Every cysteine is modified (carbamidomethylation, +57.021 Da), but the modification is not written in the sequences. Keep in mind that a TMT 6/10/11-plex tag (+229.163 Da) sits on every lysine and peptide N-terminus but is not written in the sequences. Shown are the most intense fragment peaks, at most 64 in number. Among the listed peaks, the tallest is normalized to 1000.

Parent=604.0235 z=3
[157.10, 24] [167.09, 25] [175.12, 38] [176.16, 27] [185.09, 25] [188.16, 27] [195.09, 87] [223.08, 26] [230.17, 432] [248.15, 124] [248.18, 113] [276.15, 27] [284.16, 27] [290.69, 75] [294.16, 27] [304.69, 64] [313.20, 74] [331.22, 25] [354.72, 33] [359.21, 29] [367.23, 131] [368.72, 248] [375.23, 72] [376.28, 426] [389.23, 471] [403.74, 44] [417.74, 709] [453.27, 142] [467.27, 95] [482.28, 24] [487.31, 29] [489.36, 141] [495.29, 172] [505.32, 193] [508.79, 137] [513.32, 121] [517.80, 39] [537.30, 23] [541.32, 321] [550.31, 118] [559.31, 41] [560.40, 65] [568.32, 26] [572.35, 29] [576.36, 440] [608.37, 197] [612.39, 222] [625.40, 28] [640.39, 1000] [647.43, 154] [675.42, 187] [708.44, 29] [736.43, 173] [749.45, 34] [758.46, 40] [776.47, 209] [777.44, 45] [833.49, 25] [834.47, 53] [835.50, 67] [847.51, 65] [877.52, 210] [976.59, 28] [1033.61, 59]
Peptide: HQLQVQAESALK (90%)
Modifications: only the fixed ones
Error: -1.5 ppm
Cleavages seen: 11 of 11
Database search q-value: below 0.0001
Protein: Early endosome antigen 1 (Eea1, Q8BL66)
Protein positions: 899-910
Protein's organism: Mus musculus
Measured neutral mass: 1809.049 Da
Residues whose order the peaks leave open: none
Fragment ions: 230.17 cleaved tag, 248.15 b2 2+, 304.69 b3 2+, 367.23 b1, 368.72 b4 2+, 376.28 y1, 482.28 b6 2+, 489.36 y2, 495.29 b2, 508.79 b7-H2O 2+, 517.80 b7 2+, 560.40 y3, 608.37 b3, 647.43 y4, 708.44 a4, 736.43 b4, 758.46 y5-H2O, 776.47 y5, 835.50 b5, 847.51 y6

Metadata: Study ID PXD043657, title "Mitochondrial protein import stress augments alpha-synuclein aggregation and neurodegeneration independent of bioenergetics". organism=Mus musculus. Proteins were digested with trypsin. Which instrument? Orbitrap Fusion Lumos.